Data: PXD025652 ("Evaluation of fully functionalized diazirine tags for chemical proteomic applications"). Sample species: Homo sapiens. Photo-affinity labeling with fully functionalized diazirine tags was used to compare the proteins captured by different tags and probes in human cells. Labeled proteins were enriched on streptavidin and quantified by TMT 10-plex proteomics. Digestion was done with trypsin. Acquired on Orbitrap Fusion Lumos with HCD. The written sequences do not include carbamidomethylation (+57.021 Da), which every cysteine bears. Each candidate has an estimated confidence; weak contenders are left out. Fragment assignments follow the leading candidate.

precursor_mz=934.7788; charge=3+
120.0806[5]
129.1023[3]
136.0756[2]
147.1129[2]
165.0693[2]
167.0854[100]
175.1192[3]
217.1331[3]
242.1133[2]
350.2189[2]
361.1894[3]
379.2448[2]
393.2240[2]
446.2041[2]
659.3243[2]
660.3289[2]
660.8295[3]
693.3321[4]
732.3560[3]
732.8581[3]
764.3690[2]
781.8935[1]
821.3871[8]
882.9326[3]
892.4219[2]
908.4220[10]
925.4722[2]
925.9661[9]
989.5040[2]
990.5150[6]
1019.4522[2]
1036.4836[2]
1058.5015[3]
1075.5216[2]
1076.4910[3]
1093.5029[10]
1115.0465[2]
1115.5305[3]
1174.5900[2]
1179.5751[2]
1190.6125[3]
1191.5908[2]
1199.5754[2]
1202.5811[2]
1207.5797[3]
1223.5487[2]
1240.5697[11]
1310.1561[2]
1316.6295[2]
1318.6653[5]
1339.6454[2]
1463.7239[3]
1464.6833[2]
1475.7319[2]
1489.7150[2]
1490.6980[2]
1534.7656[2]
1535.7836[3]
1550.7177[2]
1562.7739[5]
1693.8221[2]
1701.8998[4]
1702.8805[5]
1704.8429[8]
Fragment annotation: {"147.11": "y1+", "693.33": "y6+", "764.37": "y7+", "821.39": "y8+", "908.42": "y9+", "1036.48": "y10+", "1093.50": "y11+", "1240.57": "y12+", "1339.65": "y13+", "1058.50": "y19++", "1115.05": "y20++", "1207.58": "y22++", "242.11": "b3+", "446.20": "b5+", "990.52": "b9+", "1316.63": "b12+", "732.36": "b13++", "1562.77": "b14+", "781.89": "b14++", "129.10": "y1-H2O+", "1019.45": "y10-NH3+", "1223.55": "y12-NH3+", "361.19": "int. NFV", "120.08": "immonium F", "732.86": "b13++ M+1"}
First choice: SGPFGQIFRPDNFVFGQSGAGNNW[Trp->Kynurenin]AK
Match confidence: very likely, 85%
Modified residues: oxidation to kynurenine on W24
Formula: C127H180N36O37
Matched intensity: 33%
Measured neutral mass: 2801.315 Da